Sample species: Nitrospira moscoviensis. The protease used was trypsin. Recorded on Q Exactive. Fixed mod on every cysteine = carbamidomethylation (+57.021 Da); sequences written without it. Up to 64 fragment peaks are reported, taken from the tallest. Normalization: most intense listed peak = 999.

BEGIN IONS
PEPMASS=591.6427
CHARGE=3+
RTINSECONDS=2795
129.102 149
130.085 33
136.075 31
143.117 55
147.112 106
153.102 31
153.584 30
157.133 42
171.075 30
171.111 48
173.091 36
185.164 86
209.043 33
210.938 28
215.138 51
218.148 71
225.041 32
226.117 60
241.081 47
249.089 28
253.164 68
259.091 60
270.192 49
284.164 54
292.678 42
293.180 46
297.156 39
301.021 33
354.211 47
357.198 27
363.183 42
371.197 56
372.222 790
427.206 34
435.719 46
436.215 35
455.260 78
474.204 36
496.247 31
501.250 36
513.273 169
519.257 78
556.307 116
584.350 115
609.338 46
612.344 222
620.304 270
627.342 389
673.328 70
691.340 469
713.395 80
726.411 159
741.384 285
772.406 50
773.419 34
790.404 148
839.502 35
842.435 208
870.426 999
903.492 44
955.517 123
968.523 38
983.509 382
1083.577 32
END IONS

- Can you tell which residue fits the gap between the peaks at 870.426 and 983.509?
  Observed difference: 113.083. Matching residue: leucine or isoleucine (L/I). Residue mass: 113.084.

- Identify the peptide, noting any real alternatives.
  * LRENVEELVATM[Oxidation]PGAK (99%)

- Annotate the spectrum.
  129.102 is y_1-H2O | 130.085 is y_1-NH3 | 143.117 is int VA-CO | 147.112 is y_1 | 171.111 is int VA | 173.091 is int AT | 218.148 is y_2 | 226.117 is int PGA | 241.081 is int EE-H2O | 249.089 is int TM[Oxidation] | 253.164 is b_2-NH3 | 259.091 is int EE | 270.192 is b_2 | 354.211 is y_4-H2O | 371.197 is b_6(2+) | 372.222 is y_4 | 427.206 is b_7-NH3(2+) | 435.719 is b_7(2+) | 455.260 is y_5-CH4SO | 496.247 is b_4-NH3 | 513.273 is b_4 | 519.257 is y_5 | 556.307 is y_6-CH4SO | 584.350 is a_5 | 612.344 is b_5 | 620.304 is y_6 | 627.342 is y_7-CH4SO | 673.328 is y_7-H2O | 691.340 is y_7 | 713.395 is a_6 | 726.411 is y_8-CH4SO | 741.384 is b_6 | 790.404 is y_8 | 842.435 is a_7 | 870.426 is b_7 | 903.492 is y_9 | 955.517 is a_8 | 983.509 is b_8

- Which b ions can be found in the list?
  b2, b4, b5, b6, b7 and b8.

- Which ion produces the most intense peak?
  You are looking at b_7 at m/z 870.426, which corresponds to the first 7 residues (LRENVEE), charge 1+.

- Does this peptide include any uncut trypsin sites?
  1 in total, after R2.

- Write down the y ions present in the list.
  y1, y2, y4, y5, y6, y7, y8 and y9.